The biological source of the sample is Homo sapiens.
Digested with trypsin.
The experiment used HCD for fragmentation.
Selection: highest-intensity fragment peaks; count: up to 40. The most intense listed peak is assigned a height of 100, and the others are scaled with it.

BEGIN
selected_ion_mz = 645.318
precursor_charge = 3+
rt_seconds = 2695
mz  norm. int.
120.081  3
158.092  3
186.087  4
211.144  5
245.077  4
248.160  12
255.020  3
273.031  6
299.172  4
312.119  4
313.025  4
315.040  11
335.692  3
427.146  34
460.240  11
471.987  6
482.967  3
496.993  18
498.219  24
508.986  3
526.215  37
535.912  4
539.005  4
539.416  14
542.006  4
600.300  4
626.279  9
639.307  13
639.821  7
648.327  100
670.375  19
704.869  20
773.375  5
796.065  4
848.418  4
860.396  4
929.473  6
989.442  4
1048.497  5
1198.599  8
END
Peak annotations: 211.144 = int(LP), 245.077 = int(ED), 248.160 = y2, 312.119 = b3, 335.692 = y6^2, 427.146 = b4, 460.240 = y4, 498.219 = a5, 526.215 = b5, 626.279 = int(PPTSDQ), 648.327 = y12^2, 670.375 = y6, 704.869 = y13^2, 1198.599 = y11
Best match: (pyro)-QAEDVLPPTSDQPLPDTK
Confidence in the match: probable, 90%
Lower-ranked matches: none in contention
Formula: C84H132N20O32 | Calculated mass: 1932.9317 Da | Intensity explained: 66% | Bond coverage: 8 of 17 | Protein: Mediator of RNA polymerase II transcription subunit 9 (MED9, Q9NWA0) | Residues: 11-28 | Organism: Homo sapiens | Residues whose order the peaks leave open: Q1-E3, P8-Q12, P13-L14, P15-D16, T17-K18